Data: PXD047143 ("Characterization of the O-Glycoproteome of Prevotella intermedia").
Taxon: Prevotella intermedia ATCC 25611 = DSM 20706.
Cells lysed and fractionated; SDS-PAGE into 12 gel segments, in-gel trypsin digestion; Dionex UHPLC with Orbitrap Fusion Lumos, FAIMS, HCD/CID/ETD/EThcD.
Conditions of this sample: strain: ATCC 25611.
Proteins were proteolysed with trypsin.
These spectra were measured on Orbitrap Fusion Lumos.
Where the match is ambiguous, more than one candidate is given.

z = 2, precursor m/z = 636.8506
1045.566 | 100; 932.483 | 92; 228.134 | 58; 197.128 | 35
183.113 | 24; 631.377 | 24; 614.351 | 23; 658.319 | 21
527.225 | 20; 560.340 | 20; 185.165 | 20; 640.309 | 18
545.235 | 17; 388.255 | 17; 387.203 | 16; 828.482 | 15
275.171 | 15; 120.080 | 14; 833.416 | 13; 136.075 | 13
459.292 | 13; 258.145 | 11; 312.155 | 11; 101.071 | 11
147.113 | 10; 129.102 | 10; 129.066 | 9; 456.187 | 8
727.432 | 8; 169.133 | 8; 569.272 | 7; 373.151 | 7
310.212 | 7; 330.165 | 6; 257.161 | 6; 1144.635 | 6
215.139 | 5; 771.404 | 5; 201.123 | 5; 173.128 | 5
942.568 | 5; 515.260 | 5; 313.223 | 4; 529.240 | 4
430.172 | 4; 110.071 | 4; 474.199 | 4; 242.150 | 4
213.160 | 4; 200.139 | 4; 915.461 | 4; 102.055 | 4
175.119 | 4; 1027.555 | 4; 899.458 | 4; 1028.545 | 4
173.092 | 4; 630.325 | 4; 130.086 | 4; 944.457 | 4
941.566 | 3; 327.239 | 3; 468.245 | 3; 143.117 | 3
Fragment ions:
- a2, 101.071
- immonium F, 120.080
- b2, 129.066
- y1-H2O, 129.102
- y1-NH3, 130.086
- y1, 147.113
- int(AT), 173.092
- int(VI-CO), 185.165
- a3, 200.139
- int(VI), 213.160
- b3, 228.134
- int(LQ), 242.150
- y2-H2O, 257.161
- y2-NH3, 258.145
- y2, 275.171
- int(D(-18.01)GFA), 373.151
- y3, 388.255
- y4, 459.292
- y5, 560.340
- y6-NH3, 614.351
- y6, 631.377
- y9-NH3, 915.461
- y9, 932.483
- y10-H2O, 1027.555
- y10-NH3, 1028.545
- y10, 1045.566
- y11, 1144.635
Proposed peptide: GAVID(-18.01)GFATALQK
How sure: probable, 85%
Also possible: none close
Modifications: dehydration on D5
Intensity explained: 60%
Backbone bonds with an ion: 9 of 12
Neutral mass: 1271.687 Da